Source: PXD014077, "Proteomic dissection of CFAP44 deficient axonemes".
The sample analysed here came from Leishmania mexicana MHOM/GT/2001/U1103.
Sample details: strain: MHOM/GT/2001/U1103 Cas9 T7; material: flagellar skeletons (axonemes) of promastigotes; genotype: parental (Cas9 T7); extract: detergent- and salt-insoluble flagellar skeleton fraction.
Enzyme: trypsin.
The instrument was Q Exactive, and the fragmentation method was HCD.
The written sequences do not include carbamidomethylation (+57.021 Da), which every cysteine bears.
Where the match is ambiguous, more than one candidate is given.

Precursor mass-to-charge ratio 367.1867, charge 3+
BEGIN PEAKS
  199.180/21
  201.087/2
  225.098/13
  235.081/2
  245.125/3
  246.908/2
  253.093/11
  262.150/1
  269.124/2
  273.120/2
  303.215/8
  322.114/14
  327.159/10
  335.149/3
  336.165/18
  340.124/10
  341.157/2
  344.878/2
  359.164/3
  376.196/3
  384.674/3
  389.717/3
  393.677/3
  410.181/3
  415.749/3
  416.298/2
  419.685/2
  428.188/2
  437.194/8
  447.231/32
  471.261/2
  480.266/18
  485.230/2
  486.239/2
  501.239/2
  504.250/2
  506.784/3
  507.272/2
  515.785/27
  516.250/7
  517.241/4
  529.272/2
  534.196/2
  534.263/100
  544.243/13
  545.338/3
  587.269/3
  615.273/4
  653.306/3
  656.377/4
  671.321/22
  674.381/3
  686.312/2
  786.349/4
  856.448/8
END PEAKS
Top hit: LLSDHSANSR
Confidence in the match: 99%
Mods: none
Elemental formula: C44H74N16O17
Monoisotopic mass: 1098.5418 Da
Error: -3.2 ppm
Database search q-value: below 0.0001
Protein's organism: Leishmania mexicana
Fragment annotation:
- y2, 262.150
- y3, 376.196
- y4, 447.231
- y5, 534.263
- y6, 671.321
- y6++, 336.165
- y7, 786.349
- y7++, 393.677
- y8++, 437.194
- y2-NH3, 245.125
- y3-NH3, 359.164
- y5-H2O, 516.250
- y5-NH3, 517.241
- y6-H2O, 653.306
- y6-H2O++, 327.159
- y7-H2O++, 384.674
- y8-H2O++, 428.188
- a2, 199.180
- internal-HS, 225.098
- internal-DH, 253.093
- internal-SAN, 273.120
- internal-SDH-H2O, 322.114
- internal-SDH, 340.124
- internal-HSAN, 410.181